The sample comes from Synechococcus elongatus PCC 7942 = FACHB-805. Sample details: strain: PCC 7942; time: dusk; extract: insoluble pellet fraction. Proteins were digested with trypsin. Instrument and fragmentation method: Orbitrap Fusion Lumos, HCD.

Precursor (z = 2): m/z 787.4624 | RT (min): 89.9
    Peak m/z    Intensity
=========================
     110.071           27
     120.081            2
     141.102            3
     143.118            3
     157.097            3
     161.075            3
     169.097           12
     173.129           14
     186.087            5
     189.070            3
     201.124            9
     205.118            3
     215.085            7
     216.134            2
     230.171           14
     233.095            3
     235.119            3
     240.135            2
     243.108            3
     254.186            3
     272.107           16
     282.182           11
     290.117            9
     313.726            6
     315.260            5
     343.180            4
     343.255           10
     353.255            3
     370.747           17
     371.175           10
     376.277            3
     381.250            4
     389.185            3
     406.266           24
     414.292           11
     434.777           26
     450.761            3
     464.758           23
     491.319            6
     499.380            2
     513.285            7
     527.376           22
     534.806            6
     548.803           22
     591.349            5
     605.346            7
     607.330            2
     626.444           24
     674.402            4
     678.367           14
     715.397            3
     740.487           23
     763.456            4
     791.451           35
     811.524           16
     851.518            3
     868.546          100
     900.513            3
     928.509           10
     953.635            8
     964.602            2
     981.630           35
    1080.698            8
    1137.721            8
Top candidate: (tmt)-IALVNAGIVGMTVS (prob. 0.99)
Formula: C67[13C]4H125N16[15N]O20S | Cleavages seen: 11 of 13 | Observed mass: 1572.910 Da | Peptide ends: one end was not made by the enzyme | Order not fixed by the main ion series: M11-T12, V13-S14
Marked peaks:
205.118,y_2
230.171,intact tag
243.108,int NAG
272.107,int GMT-H2O
290.117,int GMT
315.260,a_1
343.255,b_1
389.185,int VGMT
414.292,b_2
499.380,a_3
527.376,b_3
626.444,b_4
740.487,b_5
811.524,b_6
851.518,b_7-NH3
868.546,b_7
953.635,a_8
964.602,b_8-NH3
981.630,b_8
1080.698,b_9
1137.721,b_10